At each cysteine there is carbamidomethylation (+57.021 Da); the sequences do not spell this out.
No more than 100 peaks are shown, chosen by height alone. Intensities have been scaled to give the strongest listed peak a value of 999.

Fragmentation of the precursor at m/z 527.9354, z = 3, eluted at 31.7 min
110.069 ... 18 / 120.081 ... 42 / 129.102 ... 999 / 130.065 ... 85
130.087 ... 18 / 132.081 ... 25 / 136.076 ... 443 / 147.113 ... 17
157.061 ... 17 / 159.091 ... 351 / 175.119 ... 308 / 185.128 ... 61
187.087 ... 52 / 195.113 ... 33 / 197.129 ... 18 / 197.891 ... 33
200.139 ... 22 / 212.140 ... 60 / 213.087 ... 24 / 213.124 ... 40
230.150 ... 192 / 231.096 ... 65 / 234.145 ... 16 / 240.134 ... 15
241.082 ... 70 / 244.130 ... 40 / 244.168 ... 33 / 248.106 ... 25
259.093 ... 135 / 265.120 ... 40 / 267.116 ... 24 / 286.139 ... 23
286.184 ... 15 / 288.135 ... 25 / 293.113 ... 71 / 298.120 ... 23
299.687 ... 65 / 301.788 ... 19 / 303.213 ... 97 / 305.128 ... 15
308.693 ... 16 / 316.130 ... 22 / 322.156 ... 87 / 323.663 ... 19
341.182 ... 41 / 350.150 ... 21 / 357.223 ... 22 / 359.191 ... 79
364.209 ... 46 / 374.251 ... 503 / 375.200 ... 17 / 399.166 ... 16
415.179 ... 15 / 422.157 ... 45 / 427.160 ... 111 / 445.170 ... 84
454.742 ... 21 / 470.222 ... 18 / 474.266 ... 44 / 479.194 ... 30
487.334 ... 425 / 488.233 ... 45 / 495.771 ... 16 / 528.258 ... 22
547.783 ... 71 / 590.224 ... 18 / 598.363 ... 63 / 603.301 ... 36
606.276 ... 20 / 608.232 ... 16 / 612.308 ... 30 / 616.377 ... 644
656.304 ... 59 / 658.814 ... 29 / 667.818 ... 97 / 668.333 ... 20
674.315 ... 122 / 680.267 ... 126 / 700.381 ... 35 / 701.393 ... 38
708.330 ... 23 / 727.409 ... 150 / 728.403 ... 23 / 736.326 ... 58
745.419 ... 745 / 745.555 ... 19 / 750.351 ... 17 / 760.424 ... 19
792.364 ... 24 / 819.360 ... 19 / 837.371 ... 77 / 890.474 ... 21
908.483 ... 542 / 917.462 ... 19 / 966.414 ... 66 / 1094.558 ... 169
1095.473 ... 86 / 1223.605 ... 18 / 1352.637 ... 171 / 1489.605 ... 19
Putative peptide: TKEEWYEEIAKR 99%
Calculated mass: 1580.7835 Da | Protein match: Protein phosphatase 2C homolog 2 (SMACR_06516, A0A8S8ZGC1) | Protein's organism: Sordaria macrospora | Stretches of unproven order: T1-K2
Peak assignments: 136.076 is imm(Y), 159.091 is imm(W), 175.119 is y1, 185.128 is int. IA, 200.139 is int. AK, 212.140 is b2-H2O, 213.124 is b2-NH3, 230.150 is b2, 231.096 is int. EE-CO, 241.082 is int. EE-H2O, 244.168 is y4^2, 259.093 is int. EE, 265.120 is int. YE-CO, 286.184 is y2-NH3, 288.135 is int. EW-CO, 293.113 is int. YE, 298.120 is int. EW-H2O, 299.687 is y5-H2O^2, 303.213 is y2, 308.693 is y5^2, 316.130 is int. EW, 322.156 is int. WY-CO, 341.182 is b3-H2O, 350.150 is int. WY, 357.223 is y3-NH3, 359.191 is b3, 364.209 is y6-H2O^2, 374.251 is y3, 422.157 is int. YEE, 427.160 is int. EEW-H2O, 445.170 is int. EEW, 454.742 is y7^2, 470.222 is b4-H2O, 479.194 is int. EWY, 487.334 is y4, 488.233 is b4, 547.783 is y8^2, 598.363 is y5-H2O, 603.301 is y9-H2O^2, 608.232 is int. EEWY, 612.308 is y9^2, 616.377 is y5, 656.304 is b5-H2O, 667.818 is y10-H2O^2, 674.315 is b5, 727.409 is y6-H2O, 728.403 is y6-NH3, 745.419 is y6, 819.360 is b6-H2O, 837.371 is b6, 890.474 is y7-H2O, 908.483 is y7, 966.414 is b7, 1094.558 is y8, 1095.473 is b8, 1223.605 is y9, 1352.637 is y10

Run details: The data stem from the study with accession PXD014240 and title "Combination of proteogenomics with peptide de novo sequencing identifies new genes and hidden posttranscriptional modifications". The sample comes from Sordaria macrospora. Conditions of this sample: strain: R19027 (wild type); genotype: wild type; genome: PRJNA391581; material: mycelium; time: 7 days; medium: BMM liquid medium; method: trypsin digestion, pH 8. The proteins had been digested by trypsin.